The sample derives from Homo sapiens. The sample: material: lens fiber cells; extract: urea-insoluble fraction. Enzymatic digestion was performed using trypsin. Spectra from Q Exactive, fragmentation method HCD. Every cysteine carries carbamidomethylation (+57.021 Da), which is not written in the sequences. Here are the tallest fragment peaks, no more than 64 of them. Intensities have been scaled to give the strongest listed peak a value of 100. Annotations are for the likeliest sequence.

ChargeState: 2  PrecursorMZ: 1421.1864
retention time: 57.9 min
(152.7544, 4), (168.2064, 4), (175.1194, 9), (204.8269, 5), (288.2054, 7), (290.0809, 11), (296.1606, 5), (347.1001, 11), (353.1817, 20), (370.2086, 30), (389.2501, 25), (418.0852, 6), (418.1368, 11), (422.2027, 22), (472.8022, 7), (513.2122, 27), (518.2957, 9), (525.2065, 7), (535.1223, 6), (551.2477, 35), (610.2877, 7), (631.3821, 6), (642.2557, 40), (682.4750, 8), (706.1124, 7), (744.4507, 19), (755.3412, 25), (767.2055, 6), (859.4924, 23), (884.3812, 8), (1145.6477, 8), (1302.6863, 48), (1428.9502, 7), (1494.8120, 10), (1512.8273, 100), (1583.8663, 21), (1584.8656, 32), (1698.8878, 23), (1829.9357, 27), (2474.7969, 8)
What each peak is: 175.12 (y1) | 288.21 (y2) | 389.25 (y3) | 518.30 (y4) | 631.38 (y5) | 859.49 (y7) | 1302.69 (y12) | 1512.83 (y14) | 1583.87 (y15) | 1698.89 (y16) | 1829.94 (y17) | 296.16 (b3) | 353.18 (b4) | 513.21 (b5) | 642.26 (b6) | 755.34 (b7) | 884.38 (b8) | 1494.81 (y14-H2O) | 290.08 (int. CE) | 347.10 (int. GCE) | 418.14 (int. AGCE) | 1584.87 (y15 13C)
Leading candidate: (pyro)-QLAGCELEQMDAPIGTGLDDILETIR, high, 99%
PTMs: cyclisation to pyroglutamate on the N-terminus; Theoretical neutral mass: 2840.3572 Da; Error: +0.4 ppm; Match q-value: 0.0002; Protein match: Phakinin (BFSP2, Q13515); Species: Homo sapiens; Observed mass: 2840.358 Da